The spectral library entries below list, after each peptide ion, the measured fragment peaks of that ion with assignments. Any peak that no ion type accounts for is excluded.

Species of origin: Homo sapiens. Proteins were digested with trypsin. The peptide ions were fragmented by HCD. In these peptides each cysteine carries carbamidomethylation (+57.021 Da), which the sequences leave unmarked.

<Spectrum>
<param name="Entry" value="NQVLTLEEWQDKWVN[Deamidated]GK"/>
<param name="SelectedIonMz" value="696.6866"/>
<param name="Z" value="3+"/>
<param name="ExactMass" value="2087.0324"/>
<mz_array>129.102 130.086 147.113 159.092 185.165 187.108 187.144 197.129 204.134 213.160 215.139 226.083 243.109 243.134 244.094 259.092 301.151 319.162 325.150 342.177 344.182 418.230 473.224 604.311 732.406 847.424 975.481 976.487 1161.561</mz_array>
<intensity_array>21 10 17 20 13 10 35 11 61 11 31 46 100 11 12 8 11 82 11 36 10 21 9 18 12 11 11 12 15</intensity_array>
<ion>"y1-H2O+" "y1-NH3+" "y1+" "imm. W" "int. VL-CO" "y2-NH3+" "int. LT-CO" "int. LT-H2O" "y2+" "int. VL" "int. LT" "b2-NH3+" "b2+" "int. LE" "int. QD" "int. EE" "y3-H2O+" "y3+" "b3-NH3+" "b3+" "int. TLE" "y4+" "int. TLEE" "y5+" "y6+" "y7+" "y8+" "y8+ M+1" "y9+"</ion>
</Spectrum>
How sure: very strong, 99%

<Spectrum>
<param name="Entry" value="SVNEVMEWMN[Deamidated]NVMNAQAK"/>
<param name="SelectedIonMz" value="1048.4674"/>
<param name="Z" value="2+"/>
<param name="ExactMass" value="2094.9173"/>
<mz_array>147.113 159.092 159.113 187.108 200.140 214.119 216.098 218.150 226.083 244.093 301.151 314.146 325.152 328.199 329.146 343.161 346.209 360.159 361.117 402.199 412.182 413.168 417.246 430.193 445.188 447.171 501.268 511.251 512.236 514.266 529.263 531.289 660.301 662.328 761.398 875.439 973.439 990.471 1121.506 1307.587 1436.632 1567.676</mz_array>
<intensity_array>13 11 29 16 8 12 20 24 19 100 59 13 17 11 15 81 19 15 10 12 22 13 38 89 11 17 16 16 13 12 19 51 10 45 31 42 12 73 82 54 40 26</intensity_array>
<ion>"y1+" "imm. W" "a2+" "b2+" "y2-H2O+" "int. VN" "int. NE-CO" "y2+" "int. NE-H2O" "int. NE" "b3+" "int. NAQ" "int. VNE-H2O" "y3-H2O+" "int. N[Deamidated]NV" "int. VNE" "y3+" "int. EVM" "int. MN[Deamidated]N" "a4+" "b4-H2O+" "b4-NH3+" "y4+" "b4+" "int. MNAQ" "int. MEW" "a5+" "b5-H2O+" "b5-NH3+" "y5-NH3+" "b5+" "y5+" "b6+" "y6+" "y7+" "y8+" "y9-NH3+" "y9+" "y10+" "y11+" "y12+" "y13+"</ion>
</Spectrum>
How sure: strong, 95%

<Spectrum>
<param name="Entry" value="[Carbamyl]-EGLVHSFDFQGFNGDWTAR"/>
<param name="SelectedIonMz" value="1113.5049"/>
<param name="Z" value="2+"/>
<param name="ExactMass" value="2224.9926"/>
<mz_array>175.119 230.077 315.165 343.162 487.195 533.283 579.285 883.879 892.893 1023.467 1151.525 1298.586 1299.592 1413.614 1560.686 1647.724 1784.776 1785.778</mz_array>
<intensity_array>32 37 46 61 15 85 18 16 31 66 27 39 40 28 49 100 38 51</intensity_array>
<ion>"y1+" "b2+" "a3+" "b3+" "int. HSFD" "y4+" "b5+" "y15-H2O++" "y15++" "y9+" "y10+" "y11+" "y11+ M+1" "y12+" "y13+" "y14+" "y15+" "y15+ M+1"</ion>
</Spectrum>
How sure: very strong, 99%

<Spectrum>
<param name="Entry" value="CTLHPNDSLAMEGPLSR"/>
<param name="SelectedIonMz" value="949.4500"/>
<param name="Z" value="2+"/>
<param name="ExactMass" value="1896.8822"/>
<mz_array>110.072 175.119 223.155 234.090 235.119 244.075 251.150 262.085 262.150 327.130 347.173 357.158 375.169 472.287 484.233 494.219 512.228 529.309 658.351 693.838 753.361 762.367 789.392 838.350 860.428 940.440 940.936 973.512 1060.544 1109.504 1175.574 1272.586 1289.615 1368.661 1386.667 1523.721</mz_array>
<intensity_array>37 5 7 2 5 7 4 8 1 2 1 11 8 2 29 2 33 19 4 6 15 11 5 4 6 6 10 3 16 2 4 2 7 3 100 5</intensity_array>
<ion>"imm. H" "y1+" "int. LH-CO" "a2+" "int. HP" "b2-H2O+" "int. LH" "b2+" "y2+" "int. PND" "a3+" "b3-H2O+" "b3+" "y4+" "a4+" "b4-H2O+" "b4+" "y5+" "y6+" "y13++" "y14-H2O++" "y14++" "y7+" "b7+" "y8+" "precursor-H2O++" "precursor-NH3++" "y9+" "y10+" "b10+" "y11+" "y12-NH3+" "y12+" "y13-H2O+" "y13+" "y14+"</ion>
</Spectrum>
How sure: very strong, 99%